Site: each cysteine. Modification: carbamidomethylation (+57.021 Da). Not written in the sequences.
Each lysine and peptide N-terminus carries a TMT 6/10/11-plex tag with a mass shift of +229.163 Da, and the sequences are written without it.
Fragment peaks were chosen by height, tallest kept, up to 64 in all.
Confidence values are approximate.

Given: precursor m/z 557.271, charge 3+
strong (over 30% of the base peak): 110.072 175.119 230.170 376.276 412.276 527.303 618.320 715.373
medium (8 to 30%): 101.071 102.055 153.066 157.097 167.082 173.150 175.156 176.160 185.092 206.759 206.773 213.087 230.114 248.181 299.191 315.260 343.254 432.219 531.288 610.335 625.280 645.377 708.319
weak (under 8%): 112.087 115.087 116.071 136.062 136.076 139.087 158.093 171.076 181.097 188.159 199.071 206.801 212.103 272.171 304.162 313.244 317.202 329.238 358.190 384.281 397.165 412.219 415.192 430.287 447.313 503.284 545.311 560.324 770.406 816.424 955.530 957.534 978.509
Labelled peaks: y1 +R (175.12) | y2 +E (304.16) | y3 +Q (432.22) | y4 +V (531.29) | y5 +S (618.32) | y6 +P (715.37) | y6²⁺ (358.19) | y7 +T (816.42) | b1 +S[Phospho] (397.17) | b3 +ID (625.28) | y1-NH3 (158.09) | y3-NH3 (415.19) | b2-H3PO4 (412.28) | b3-H3PO4 (527.30) | b4-H2O (708.32) | internal PSVQ (412.22) | Imm-Q (101.07) | Imm-E (102.06) | Imm-R-NH3 (112.09) | tag ion (230.17)
Rank 1: S[Phospho]IDTQTPSVQER
ID confidence: fairly high, 90%
Competing matches: SIDT[Phospho]QTPSVQER [very low, 5%]
These differ only in where the modification sits.
Bond coverage: 9 of 11; Protein match: Glucocorticoid-induced transcript 1 protein (GLCCI1, Q86VQ1); Protein's organism: Homo sapiens; Observed mass: 1668.791 Da; Order taken from the database: I2-D3, T4-Q5

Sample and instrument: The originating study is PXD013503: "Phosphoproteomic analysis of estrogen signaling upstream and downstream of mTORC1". Taxon: Homo sapiens. Sample conditions: strain: MCF-7; material: cells; mixed conditions: estrogen; estrogen plus rapamycin. Note that the instrument was Q Exactive.